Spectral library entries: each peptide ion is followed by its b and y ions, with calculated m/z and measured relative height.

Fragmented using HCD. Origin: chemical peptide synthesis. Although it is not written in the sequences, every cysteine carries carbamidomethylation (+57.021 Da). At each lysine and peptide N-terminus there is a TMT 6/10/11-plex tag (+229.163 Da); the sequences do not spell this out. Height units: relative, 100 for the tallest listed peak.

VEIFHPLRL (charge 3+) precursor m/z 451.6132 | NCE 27
peak 249.6736 11 "y4^2+"
peak 288.2030 1 "y2"
peak 318.2030 14 "y5^2+"
peak 329.2386 2 "b1"
peak 391.7372 2 "y6^2+"
peak 401.2871 3 "y3"
peak 428.2499 23 "b5^2+"
peak 448.2793 3 "y7^2+"
peak 458.2812 14 "b2"
peak 498.3398 100 "y4"
peak 571.3653 27 "b3"
peak 635.3987 10 "y5"
peak 718.4337 47 "b4"
peak 782.4672 1 "y6"
peak 855.4926 2 "b5"

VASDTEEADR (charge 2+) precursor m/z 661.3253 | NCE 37
peak 175.1190 100 "y1"
peak 329.2386 38 "b1"
peak 361.1830 30 "y3"
peak 400.2757 17 "b2"
peak 487.3078 7 "b3"
peak 490.2256 18 "y4"
peak 602.3347 50 "b4"
peak 703.3824 13 "b5"
peak 720.3159 60 "y6"
peak 832.4250 36 "b6"
peak 835.3428 4 "y7"
peak 922.3748 14 "y8"
peak 961.4676 28 "b7"
peak 993.4120 43 "y9"
peak 1032.5046 10 "b8"
peak 1147.5316 33 "b9"

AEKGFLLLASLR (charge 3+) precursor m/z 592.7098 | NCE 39
peak 175.1190 67 "y1"
peak 288.2030 5 "y2"
peak 301.2073 11 "b1"
peak 375.2350 5 "y3"
peak 394.2575 10 "b3^2+"
peak 422.7683 11 "b4^2+"
peak 430.2499 11 "b2"
peak 446.2722 9 "y4"
peak 496.3025 37 "b5^2+"
peak 552.8445 70 "b6^2+"
peak 559.3562 14 "y5"
peak 609.3865 100 "b7^2+"
peak 665.9286 45 "b8^2+"
peak 672.4403 11 "y6"
peak 673.9397 12 "y10^2+"
peak 701.4471 30 "b9^2+"
peak 738.4610 10 "y11^2+"
peak 744.9631 19 "b10^2+"
peak 785.5244 8 "y7"
peak 787.5078 2 "b3"
peak 801.5052 10 "b11^2+"
peak 932.5928 2 "y8"
peak 989.6143 6 "y9"
peak 991.5977 1 "b5"

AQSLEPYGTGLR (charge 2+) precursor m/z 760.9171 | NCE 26
peak 175.1190 27 "y1"
peak 288.2030 2 "y2"
peak 301.2073 31 "b1"
peak 345.2245 4 "y3"
peak 429.2659 24 "b2"
peak 446.2722 2 "y4"
peak 503.2936 5 "y5"
peak 516.2979 15 "b3"
peak 629.3820 18 "b4"
peak 666.3569 2 "y6"
peak 758.4246 100 "b5"
peak 763.4097 81 "y7"
peak 855.4774 2 "b6"
peak 892.4523 16 "y8"
peak 1005.5364 10 "y9"
peak 1018.5406 10 "b7"
peak 1075.5621 5 "b8"
peak 1092.5684 20 "y10"
peak 1176.6099 6 "b9"
peak 1220.6270 21 "y11"
peak 1233.6312 7 "b10"
peak 1346.7153 11 "b11"

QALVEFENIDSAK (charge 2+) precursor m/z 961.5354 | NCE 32
peak 358.2288 58 "b1"
peak 376.2757 41 "y1"
peak 429.2659 57 "b2"
peak 447.3128 17 "y2"
peak 534.3448 100 "y3"
peak 542.3500 76 "b3"
peak 641.4184 55 "b4"
peak 649.3718 29 "y4"
peak 762.4559 9 "y5"
peak 770.4610 42 "b5"
peak 876.4988 22 "y6"
peak 917.5294 16 "b6"
peak 1005.5414 14 "y7"
peak 1046.5720 16 "b7"
peak 1152.6099 22 "y8"
peak 1160.6149 10 "b8"
peak 1273.6990 7 "b9"
peak 1281.6525 26 "y9"
peak 1380.7208 18 "y10"
peak 1388.7260 22 "b10"
peak 1475.7579 3 "b11"
peak 1493.8049 9 "y11"
peak 1546.7950 4 "b12"
peak 1564.8420 13 "y12"

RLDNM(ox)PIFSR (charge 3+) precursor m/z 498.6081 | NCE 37
peak 175.1190 39 "y1"
peak 193.6393 5 "b1^2+"
peak 262.1510 5 "y2"
peak 307.6948 100 "b3^2+"
peak 310.1818 11 "y5^2+"
peak 364.7163 28 "b4^2+"
peak 386.2713 3 "b1"
peak 409.2194 27 "y3"
peak 438.2340 12 "b5^2+"
peak 486.7603 3 "b6^2+"
peak 522.3035 23 "y4"
peak 543.3024 7 "b7^2+"
peak 614.3823 8 "b3"
peak 616.8366 3 "b8^2+"
peak 619.3562 76 "y5"
peak 660.3526 4 "b9^2+"
peak 728.4252 8 "b4"

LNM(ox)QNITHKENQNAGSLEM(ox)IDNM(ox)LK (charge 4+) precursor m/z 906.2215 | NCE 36
peak 318.7012 3 "y3^2+"
peak 343.2543 8 "b1"
peak 375.7227 4 "y4^2+"
peak 376.2757 100 "y1"
peak 457.2972 8 "b2"
peak 489.3598 80 "y2"
peak 561.9799 2 "b10^3+"
peak 563.2959 3 "y7^2+"
peak 599.3160 2 "b8^2+"
peak 599.9943 4 "b11^3+"
peak 604.3326 6 "b3"
peak 636.3952 20 "y3"
peak 642.6804 7 "b12^3+"
peak 680.6948 16 "b13^3+"
peak 684.3593 3 "y9^2+"
peak 704.3738 18 "b14^3+"
peak 723.3809 15 "b15^3+"
peak 732.3912 7 "b4"
peak 750.4381 26 "y4"
peak 752.3916 27 "b16^3+"
peak 777.9449 10 "b9^2+"
peak 790.0863 12 "b17^3+"
peak 833.1005 35 "b18^3+"
peak 842.4662 18 "b10^2+"
peak 846.4341 13 "b5"
peak 854.7734 4 "y18^3+"
peak 865.4651 50 "y5"
peak 882.1123 11 "b19^3+"
peak 888.4559 4 "y19^3+"
peak 899.4877 8 "b11^2+"
peak 959.5182 10 "b6"
peak 963.5170 14 "b12^2+"
peak 978.5491 16 "y6"
peak 1020.5385 16 "b13^2+"
peak 1056.0570 11 "b14^2+"
peak 1060.5658 10 "b7"
peak 1084.5677 9 "b15^2+"
peak 1125.5846 6 "y7"
peak 1128.0837 10 "b16^2+"
peak 1184.6259 9 "b17^2+"
peak 1249.1471 17 "b18^2+"
peak 1281.6565 8 "y18^2+"

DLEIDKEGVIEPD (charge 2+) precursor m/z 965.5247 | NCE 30
peak 134.0448 2 "y1"
peak 231.0975 11 "y2"
peak 345.1971 9 "b1"
peak 360.1401 1 "y3"
peak 458.2812 2 "b2"
peak 586.8500 3 "b6^2+"
peak 587.3238 8 "b3"
peak 651.3713 10 "b7^2+"
peak 679.8820 12 "b8^2+"
peak 700.4079 2 "b4"
peak 729.4162 34 "b9^2+"
peak 785.9583 36 "b10^2+"
peak 815.4348 14 "b5"
peak 850.4796 100 "b11^2+"
peak 899.0059 6 "b12^2+"
peak 1115.6146 5 "y8"
peak 1301.7354 2 "b7"
peak 1343.7256 1 "y10"
peak 1457.8252 2 "b9"
peak 1570.9093 1 "b10"
peak 1699.9518 1 "b11"